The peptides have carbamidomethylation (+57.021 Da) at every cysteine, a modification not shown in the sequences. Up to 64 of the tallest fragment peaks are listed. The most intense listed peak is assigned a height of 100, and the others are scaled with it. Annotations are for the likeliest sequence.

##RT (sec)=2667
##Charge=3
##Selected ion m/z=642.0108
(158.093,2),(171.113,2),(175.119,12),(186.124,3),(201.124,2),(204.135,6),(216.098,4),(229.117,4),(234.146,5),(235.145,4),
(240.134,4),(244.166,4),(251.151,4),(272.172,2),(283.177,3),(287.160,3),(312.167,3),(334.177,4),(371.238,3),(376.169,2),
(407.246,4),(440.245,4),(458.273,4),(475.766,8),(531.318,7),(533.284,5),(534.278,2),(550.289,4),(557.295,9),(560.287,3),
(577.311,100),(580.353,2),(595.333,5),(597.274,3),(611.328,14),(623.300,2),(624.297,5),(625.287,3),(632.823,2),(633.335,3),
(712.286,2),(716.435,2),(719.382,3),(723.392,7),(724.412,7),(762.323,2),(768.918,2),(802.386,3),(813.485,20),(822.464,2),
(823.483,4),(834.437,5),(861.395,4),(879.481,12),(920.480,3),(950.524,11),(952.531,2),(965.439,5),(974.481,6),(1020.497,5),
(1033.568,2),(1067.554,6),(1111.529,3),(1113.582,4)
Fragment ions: y2 +SK 234.146, y5 +PTV 531.318, y7 +GK 716.435, y8 +P 813.485, y8 2+ 407.246, y9 +H 950.524, y9 2+ 475.766, y13 2+ 719.382, y14 2+ +V 768.918, y15 2+ +M 834.437, b6 762.323, b7 +V 861.395, b8 +L 974.481, b9 +H 1111.529, b2-NH3 240.134, b11-H2O 2+ 624.297, int PGK 283.177
Ranking: {"KQMVCDVLHPGKPTVSK": 0.99}
Modifications: only the fixed ones | Molecular formula: C83H142N24O24S2 | Calculated monoisotopic mass: 1923.0070 Da | Mass error: +1.8 ppm | Intensity explained: 25% | Bonds covered: 10 of 16 | From protein: 40S ribosomal protein S24 (RpS24, Q6PUF7) | Species: Bombyx mori | Measured neutral mass: 1923.011 Da | Stretches of unproven order: K1-Q2, C5-D6, G11-K12, P13-V15, S16-K17
Apparently also in the isolation window: SQDEVLPNQPR, charge 2, m/z 641.82; its peaks: y1 175.119, b2 216.098, y2 272.172, y5 611.328, y6 724.412, y7 823.483, y9 1067.554

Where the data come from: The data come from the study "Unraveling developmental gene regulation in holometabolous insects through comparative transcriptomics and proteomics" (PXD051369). The biological source of the sample is Bombyx mori. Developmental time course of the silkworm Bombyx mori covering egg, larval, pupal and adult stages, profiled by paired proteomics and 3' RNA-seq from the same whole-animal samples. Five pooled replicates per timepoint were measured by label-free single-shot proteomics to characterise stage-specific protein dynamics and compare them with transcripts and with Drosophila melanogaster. Sample details: material: whole animal; time: pupa, day 3 post-pupation; stage: pupa. The protease used was trypsin. Instrument = Orbitrap Exploris 480; fragmentation = HCD.